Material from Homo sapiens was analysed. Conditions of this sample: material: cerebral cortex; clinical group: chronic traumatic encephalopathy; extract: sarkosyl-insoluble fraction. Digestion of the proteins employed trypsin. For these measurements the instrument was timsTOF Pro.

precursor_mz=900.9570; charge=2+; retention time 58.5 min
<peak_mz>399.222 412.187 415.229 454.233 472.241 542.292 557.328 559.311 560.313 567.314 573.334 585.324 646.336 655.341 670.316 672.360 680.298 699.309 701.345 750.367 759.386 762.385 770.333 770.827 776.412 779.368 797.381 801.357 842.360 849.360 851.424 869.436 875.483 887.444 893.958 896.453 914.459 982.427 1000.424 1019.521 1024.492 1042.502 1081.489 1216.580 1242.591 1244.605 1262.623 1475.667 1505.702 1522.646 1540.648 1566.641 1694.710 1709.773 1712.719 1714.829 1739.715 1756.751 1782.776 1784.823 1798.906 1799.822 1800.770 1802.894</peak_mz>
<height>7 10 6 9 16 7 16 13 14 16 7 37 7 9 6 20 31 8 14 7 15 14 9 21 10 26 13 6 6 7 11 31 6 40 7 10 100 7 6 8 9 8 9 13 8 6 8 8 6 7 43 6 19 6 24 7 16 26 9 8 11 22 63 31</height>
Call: SVVEGISSQPGNSPSGTVV - good, 90%
Mods: none
Precursor error: +5.2 ppm
Bond coverage: 7 of 18
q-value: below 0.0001
Peak annotations:
ion	m/z
int VEGI	399.222
b5-H2O	454.233
b5	472.241
a6	557.328
y6	559.311
b6-H2O	567.314
b6	585.324
y7	646.336
b7	672.360
b8	759.386
b9-H2O	869.436
b9	887.444
y10-H2O	896.453
y10	914.459
b11-NH3	1024.492
y11	1042.502
y13	1216.580
b13	1242.591